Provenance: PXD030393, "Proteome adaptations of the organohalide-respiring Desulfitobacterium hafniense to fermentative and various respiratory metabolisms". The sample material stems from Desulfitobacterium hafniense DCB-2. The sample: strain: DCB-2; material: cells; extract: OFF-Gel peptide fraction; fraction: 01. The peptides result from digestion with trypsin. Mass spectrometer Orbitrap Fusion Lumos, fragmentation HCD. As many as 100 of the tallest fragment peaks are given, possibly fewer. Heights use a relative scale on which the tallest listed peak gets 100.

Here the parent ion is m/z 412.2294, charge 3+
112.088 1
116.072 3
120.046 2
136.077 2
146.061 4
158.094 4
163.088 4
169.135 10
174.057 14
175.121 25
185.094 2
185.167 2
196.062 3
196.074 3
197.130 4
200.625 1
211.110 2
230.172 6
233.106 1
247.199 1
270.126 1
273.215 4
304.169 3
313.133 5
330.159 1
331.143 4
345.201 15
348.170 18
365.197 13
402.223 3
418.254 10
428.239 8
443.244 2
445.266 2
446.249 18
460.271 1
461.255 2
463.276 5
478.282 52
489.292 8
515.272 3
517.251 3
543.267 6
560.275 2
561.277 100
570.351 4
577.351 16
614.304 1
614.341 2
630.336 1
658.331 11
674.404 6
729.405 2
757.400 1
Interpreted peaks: 112.088 = imm R-NH3, 158.094 = y1-NH3, 169.135 = int(PV-CO), 175.121 = y1, 197.130 = int(PV), 230.172 = whole tag, 304.169 = int(IW[Trp->Kynurenin]), 345.201 = b1, 348.170 = y2-NH3, 365.197 = y2, 418.254 = a2, 428.239 = b2-H2O, 446.249 = b2, 460.271 = y3-H2O, 461.255 = y3-NH3, 478.282 = y3, 543.267 = b3-H2O, 561.277 = b3, 577.351 = y4, 630.336 = a4, 658.331 = b4, 674.404 = y5, 729.405 = a5, 757.400 = b5
Best match: [TMT6plex]-DTDPVIW[Trp->Kynurenin]R
Assignment confidence: 90%
Mods: a TMT 6/10/11-plex tag on the N-terminus and oxidation to kynurenine on W7 | Formula: C52[13C]4H88N13[15N]O17 | Mass error: +8.7 ppm | Matched intensity: 79% | Cleavages seen: 7 of 7 | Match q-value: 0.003 | Precursor neutral mass: 1233.666 Da | Order not fixed by the main ion series: none